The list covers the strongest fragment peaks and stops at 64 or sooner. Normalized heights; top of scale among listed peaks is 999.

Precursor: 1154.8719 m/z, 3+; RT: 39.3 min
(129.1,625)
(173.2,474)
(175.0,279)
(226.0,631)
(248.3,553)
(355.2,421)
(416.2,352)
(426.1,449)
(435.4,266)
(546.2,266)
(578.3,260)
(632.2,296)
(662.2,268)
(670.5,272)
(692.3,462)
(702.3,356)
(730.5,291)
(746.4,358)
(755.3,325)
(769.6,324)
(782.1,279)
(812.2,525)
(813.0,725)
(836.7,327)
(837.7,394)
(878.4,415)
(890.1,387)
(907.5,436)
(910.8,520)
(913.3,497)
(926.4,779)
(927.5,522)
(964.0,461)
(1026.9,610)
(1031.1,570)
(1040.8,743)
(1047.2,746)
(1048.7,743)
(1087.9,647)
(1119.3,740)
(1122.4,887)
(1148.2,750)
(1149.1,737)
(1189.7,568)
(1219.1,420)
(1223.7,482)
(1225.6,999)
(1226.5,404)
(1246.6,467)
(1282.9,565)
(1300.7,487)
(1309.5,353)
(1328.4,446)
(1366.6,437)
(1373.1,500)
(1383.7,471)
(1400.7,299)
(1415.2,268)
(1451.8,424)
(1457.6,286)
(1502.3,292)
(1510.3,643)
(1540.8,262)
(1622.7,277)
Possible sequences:
  SLDGASVSENHEIYM[+15.9949]KDSVSAAEVGTGQYATTK as its M+1 isotope: good, 85%
Neutral mass: 3461.594 Da (M+1 peak)
Assigned peaks:
mz,ion
129.1,y1-H2O
173.2,a2
175.0,y3 2+
248.3,y2
435.4,y8 2+
578.3,y11 2+
670.5,b13 2+
692.3,y14 2+
746.4,b21 3+ or y21 3+
926.4,y9
927.5,y9 M+1
1087.9,y31 3+
1119.3,b21 2+
1219.1,b23 2+
1225.6,y12
1373.1,y25 2+
1383.7,y14
1457.6,y27-NH3 2+ or y27-H2O 2+
1622.7,y31-NH3 2+ or y31-H2O 2+

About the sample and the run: The sample comes from Mus musculus. Recorded for this sample: strain: Swiss; material: brain synaptic membrane fraction; time: postnatal day 15; extract: co-immunoprecipitation, on-bead tryptic digest. The proteins had been digested by trypsin. Mass spectrometer: Orbitrap Fusion. Fragmentation method: HCD. Fragment tolerance: 0.5 m/z.